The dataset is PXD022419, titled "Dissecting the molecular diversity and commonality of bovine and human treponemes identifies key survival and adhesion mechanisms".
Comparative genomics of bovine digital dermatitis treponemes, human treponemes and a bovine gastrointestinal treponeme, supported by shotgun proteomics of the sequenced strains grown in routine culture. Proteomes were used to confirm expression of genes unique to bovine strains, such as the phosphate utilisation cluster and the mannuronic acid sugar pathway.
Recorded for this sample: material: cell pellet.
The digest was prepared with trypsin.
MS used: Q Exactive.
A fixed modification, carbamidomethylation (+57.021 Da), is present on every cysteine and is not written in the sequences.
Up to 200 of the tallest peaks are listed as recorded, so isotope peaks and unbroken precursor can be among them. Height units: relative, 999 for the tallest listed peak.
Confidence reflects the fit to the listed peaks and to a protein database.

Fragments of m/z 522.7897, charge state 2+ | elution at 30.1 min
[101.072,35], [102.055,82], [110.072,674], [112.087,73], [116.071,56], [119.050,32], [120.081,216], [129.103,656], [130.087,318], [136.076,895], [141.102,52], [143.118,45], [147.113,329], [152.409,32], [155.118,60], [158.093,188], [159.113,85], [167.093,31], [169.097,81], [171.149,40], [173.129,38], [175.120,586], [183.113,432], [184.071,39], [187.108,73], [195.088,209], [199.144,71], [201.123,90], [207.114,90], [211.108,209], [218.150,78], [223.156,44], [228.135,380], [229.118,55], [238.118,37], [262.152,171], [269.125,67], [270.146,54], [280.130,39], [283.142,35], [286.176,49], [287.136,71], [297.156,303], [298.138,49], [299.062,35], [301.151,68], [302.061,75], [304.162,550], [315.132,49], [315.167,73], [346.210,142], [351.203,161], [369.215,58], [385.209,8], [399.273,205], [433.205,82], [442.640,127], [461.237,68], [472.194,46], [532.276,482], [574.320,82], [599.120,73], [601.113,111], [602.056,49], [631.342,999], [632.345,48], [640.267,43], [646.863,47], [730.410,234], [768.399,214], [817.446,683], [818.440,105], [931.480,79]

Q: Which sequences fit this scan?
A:
1. LNSVVVEER, 99%

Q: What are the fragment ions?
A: 102.055 -> imm E | 112.087 -> imm R-NH3 | 158.093 -> y1-NH3+ | 159.113 -> SV-CO internal | 169.097 -> SV-H2O internal | 171.149 -> VV-CO internal | 175.120 -> y1+ | 187.108 -> SV internal | 199.144 -> VV internal | 201.123 -> VE-CO internal | 211.108 -> b2-NH3+ | 228.135 -> b2+ | 229.118 -> VE internal | 283.142 -> NSV-H2O internal | 286.176 -> SVV internal | 287.136 -> y2-NH3+ | 297.156 -> b3-H2O+ | 298.138 -> b3-NH3+ | 301.151 -> NSV internal | 304.162 -> y2+ | 315.167 -> b3+ | 433.205 -> y3+ | 532.276 -> y4+ | 631.342 -> y5+ | 632.345 -> y5+ isotope | 730.410 -> y6+ | 817.446 -> y7+ | 931.480 -> y8+

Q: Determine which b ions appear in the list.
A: b2 and b3.

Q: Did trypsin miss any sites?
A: There are none.

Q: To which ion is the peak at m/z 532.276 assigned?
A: m/z 532.276 represents y4+, namely the last 4 residues (VEER), charge 1+.